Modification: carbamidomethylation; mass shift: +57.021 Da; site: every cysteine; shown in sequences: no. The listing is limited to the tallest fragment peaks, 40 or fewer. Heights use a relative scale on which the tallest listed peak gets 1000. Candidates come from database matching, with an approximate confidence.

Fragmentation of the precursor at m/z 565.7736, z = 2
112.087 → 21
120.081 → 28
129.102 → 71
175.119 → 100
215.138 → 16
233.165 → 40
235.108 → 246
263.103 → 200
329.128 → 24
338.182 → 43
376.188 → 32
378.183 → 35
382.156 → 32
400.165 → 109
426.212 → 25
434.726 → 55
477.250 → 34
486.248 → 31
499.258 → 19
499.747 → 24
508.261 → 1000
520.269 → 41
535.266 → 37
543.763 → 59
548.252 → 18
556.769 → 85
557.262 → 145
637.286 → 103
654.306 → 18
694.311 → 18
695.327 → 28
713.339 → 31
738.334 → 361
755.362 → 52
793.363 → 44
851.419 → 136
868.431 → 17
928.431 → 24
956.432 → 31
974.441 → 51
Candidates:
1. DFITCRYR [0.99]
Monoisotopic mass: 1129.5339 Da | Mass error: -1.1 ppm | Share of listed intensity explained: 83% | Precursor neutral mass: 1129.533 Da | Stretches of unproven order: C5-R6
Assignments:
  508.26 y7(2+)
  738.33 y5-NH3
  235.11 a2
  263.10 b2
  557.26 precursor-NH3(2+)
  851.42 y6-NH3
  637.29 y4-NH3
  175.12 y1
  556.77 precursor-H2O(2+)
  434.73 y6(2+)
  755.36 y5
  793.36 b6
  338.18 y2
  378.18 y5(2+)
  477.25 y3-NH3
  376.19 b3
  956.43 b7
  120.08 imm F
  426.21 y6-NH3(2+)
  499.75 y7-NH3(2+)
  928.43 a7
  112.09 imm R-NH3
  499.26 y7-H2O(2+)
  654.31 y4
  215.14 internal IT

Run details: Sample details: run type: standard. Dissociation method: HCD. No biological sample was used; the peptides were synthesised.